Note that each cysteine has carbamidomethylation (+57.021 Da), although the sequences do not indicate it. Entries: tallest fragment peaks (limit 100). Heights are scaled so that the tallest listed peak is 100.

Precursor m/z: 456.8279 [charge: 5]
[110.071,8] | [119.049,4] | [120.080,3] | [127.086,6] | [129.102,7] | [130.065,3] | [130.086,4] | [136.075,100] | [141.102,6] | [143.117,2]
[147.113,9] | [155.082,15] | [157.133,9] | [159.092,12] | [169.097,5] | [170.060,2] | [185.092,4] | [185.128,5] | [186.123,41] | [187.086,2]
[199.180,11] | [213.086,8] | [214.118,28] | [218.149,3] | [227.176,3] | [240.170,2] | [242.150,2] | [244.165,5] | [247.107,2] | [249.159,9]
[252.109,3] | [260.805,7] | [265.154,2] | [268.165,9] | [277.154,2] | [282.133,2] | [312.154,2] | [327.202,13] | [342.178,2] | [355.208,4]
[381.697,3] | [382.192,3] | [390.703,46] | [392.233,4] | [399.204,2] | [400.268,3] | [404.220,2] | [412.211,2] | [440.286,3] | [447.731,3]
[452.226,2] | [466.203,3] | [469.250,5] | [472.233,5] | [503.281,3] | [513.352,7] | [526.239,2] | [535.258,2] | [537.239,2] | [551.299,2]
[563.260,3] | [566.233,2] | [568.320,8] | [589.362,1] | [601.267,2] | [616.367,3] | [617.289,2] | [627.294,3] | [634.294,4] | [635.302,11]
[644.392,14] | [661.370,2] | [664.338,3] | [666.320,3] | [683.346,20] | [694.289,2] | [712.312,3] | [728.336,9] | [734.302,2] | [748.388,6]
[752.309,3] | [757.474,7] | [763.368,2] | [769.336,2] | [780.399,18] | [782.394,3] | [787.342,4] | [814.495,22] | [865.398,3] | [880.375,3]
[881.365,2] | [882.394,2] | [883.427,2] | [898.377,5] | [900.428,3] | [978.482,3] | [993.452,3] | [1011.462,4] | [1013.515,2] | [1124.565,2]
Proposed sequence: NVIIWGNHSSTQYPDVNHAK
Match probability: 99%
Modifications: none | Molecular formula: C101H150N30O31 | Explained intensity: 60% | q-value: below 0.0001 | Measured neutral mass: 2279.103 Da | Order taken from the database: N1-V2, W5-Q12
Assigned peaks: 147.113 = y(1) | 218.149 = y(2) | 355.208 = y(3) | 469.250 = y(4) | 568.320 = y(5) | 683.346 = y(6) | 342.178 = y(6) 2+ | 780.399 = y(7) | 390.703 = y(7) 2+ | 260.805 = y(7) 3+ | 472.233 = y(8) 2+ | 214.118 = b(2) | 327.202 = b(3) | 440.286 = b(4) | 129.102 = y(1)-H2O | 130.086 = y(1)-NH3 | 452.226 = y(4)-NH3 | 551.299 = y(5)-NH3 | 666.320 = y(6)-NH3 | 763.368 = y(7)-NH3 | 381.697 = y(7)-H2O 2+ | 382.192 = y(7)-NH3 2+ | 186.123 = a(2) | 185.092 = int. PD-CO | 199.180 = int. II-CO | 213.086 = int. PD | 227.176 = int. II | 252.109 = int. NH | 312.154 = int. PDV | 466.203 = int. DVNH | 563.260 = int. PDVNH | 634.294 = int. PDVNHA | 110.071 = immonium H | 136.075 = immonium Y | 159.092 = immonium W

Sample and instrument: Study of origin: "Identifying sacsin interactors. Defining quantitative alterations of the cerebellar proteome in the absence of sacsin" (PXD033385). Species in the dataset: Homo sapiens and Mus musculus. Experimental condition: strain: C57BL/6; material: cerebellum; genotype: wild type; extract: whole tissue lysate (8 M urea); method: Orbitrap Exploris 480. Enzyme used for proteolysis: trypsin. The spectra were recorded with HCD fragmentation.